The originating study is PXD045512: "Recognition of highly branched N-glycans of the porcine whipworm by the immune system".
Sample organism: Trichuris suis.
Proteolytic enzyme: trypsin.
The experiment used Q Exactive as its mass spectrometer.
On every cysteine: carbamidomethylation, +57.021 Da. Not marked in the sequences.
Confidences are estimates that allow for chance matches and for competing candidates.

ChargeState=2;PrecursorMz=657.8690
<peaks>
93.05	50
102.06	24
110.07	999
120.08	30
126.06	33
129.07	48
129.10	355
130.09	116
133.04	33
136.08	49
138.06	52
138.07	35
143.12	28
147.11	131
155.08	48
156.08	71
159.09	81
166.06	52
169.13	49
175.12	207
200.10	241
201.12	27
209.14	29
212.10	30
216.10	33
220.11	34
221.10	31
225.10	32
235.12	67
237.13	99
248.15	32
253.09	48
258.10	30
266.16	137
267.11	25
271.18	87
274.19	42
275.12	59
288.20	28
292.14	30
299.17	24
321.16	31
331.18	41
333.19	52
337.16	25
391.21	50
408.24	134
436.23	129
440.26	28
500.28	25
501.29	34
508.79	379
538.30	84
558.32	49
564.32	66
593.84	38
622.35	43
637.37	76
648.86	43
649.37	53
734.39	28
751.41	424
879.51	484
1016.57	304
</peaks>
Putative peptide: AGAVHKNVSLYR
P(correct): 0.99
Formula: C58H95N19O16; Precursor mass error: +2.3 ppm; Intensity explained: 70%; Bonds covered: 9 of 11; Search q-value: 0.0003; Observed mass: 1313.723 Da; Stretches of unproven order: S9-Y11
Peak assignments: imm. H = 110.07 | b2 = 129.07 | imm. Y = 136.08 | y1 = 175.12 | b3 = 200.10 | int SL = 201.12 | int VH-28 = 209.14 | int VH = 237.13 | int HK = 266.16 | a4 = 271.18 | b4 = 299.17 | y2-17 = 321.16 | b7-17(2+) = 331.18 | a5 = 408.24 | b5 = 436.23 | y7(2+) = 440.26 | y8-17(2+) = 500.28 | y8(2+) = 508.79 | y4 = 538.30 | y9(2+) = 558.32 | b6 = 564.32 | y10(2+) = 593.84 | y11(2+) = 622.35 | y5 = 637.37 | precursor-18(2+) = 648.86 | precursor-18(2+) iso1 = 649.37 | y6-17 = 734.39 | y6 = 751.41 | y7 = 879.51 | y8 = 1016.57